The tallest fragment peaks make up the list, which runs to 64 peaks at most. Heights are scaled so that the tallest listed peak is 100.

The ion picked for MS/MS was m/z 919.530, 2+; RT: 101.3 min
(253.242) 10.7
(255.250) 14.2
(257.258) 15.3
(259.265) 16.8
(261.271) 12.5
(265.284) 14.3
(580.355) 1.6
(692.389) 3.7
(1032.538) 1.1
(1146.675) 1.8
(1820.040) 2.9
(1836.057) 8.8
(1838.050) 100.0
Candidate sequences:
1. [TMTpro]-TGSAAPQDLLEK[TMTpro] - 90%
PTMs: a TMTpro tag on the N-terminus and a TMTpro tag on K12 | Calculated mass: 1837.0442 Da | Explained intensity: 53% | Backbone bonds with an ion: 3 of 11 | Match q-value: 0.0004 | Neutral mass: 1837.045 Da | Order taken from the database: T1-A5, P6-D8, E11-K12
Matched peaks:
m/z 1838.050: precursor
m/z 692.389: b5
m/z 1146.675: y7
m/z 580.355: y2
m/z 1032.538: b8

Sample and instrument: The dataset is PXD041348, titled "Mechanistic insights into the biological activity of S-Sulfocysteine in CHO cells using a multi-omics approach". organism=Cricetulus griseus. Sample conditions: run type: fraction series; strain: CHO-K1 GS; material: cells; extract: tryptic peptides, high pH reversed-phase fraction; fraction: fraction 2. Digestion enzyme: trypsin. Measurements were performed with timsTOF Pro as the instrument.